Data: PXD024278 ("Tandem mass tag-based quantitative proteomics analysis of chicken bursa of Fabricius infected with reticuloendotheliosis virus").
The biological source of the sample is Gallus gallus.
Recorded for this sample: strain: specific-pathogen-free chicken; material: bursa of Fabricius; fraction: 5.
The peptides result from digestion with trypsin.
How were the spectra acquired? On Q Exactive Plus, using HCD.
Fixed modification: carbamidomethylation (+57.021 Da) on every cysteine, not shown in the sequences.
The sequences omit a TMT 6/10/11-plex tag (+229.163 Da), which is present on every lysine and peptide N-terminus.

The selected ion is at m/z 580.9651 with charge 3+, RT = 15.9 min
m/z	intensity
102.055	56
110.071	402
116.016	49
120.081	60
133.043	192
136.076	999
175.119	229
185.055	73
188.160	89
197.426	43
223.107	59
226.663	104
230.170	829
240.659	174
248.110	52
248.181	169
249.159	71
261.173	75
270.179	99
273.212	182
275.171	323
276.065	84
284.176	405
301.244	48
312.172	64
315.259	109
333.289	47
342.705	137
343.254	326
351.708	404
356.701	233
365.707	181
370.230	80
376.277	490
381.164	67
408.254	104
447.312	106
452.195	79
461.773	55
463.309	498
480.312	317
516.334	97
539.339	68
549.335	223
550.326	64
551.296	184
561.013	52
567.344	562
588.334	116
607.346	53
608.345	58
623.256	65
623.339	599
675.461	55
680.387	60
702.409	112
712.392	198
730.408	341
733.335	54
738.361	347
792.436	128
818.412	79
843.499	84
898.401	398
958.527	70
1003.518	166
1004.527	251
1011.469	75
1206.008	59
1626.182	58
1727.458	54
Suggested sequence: IHSYICDCSK
How sure: almost certain, 99%
PTMs: only the fixed ones
Molecular formula: C69[13C]8H123N17[15N]2O22S2
Error: -0.3 ppm
Share of listed intensity explained: 68%
Cleavages seen: 9 of 9
Precursor neutral mass: 1739.873 Da
Order not shown by the fragments: none
Explained peaks: immonium H 110.071 | immonium C(cam) 133.043 | immonium Y 136.076 | whole tag 230.170 | b(2)^2+ 240.659 | b(3)-H2O^2+ 275.171 | int. CD 276.065 | b(3)^2+ 284.176 | y(3)^2+ 312.172 | a(1) 315.259 | b(1) 343.254 | b(4)-H2O^2+ 356.701 | b(4)^2+ 365.707 | y(1) 376.277 | y(2) 463.309 | b(2) 480.312 | b(3)-H2O 549.335 | b(3) 567.344 | y(3) 623.339 | a(4) 702.409 | b(4)-H2O 712.392 | b(4) 730.408 | y(4) 738.361 | b(5) 843.499 | y(5) 898.401 | b(6) 1003.518 | y(6) 1011.469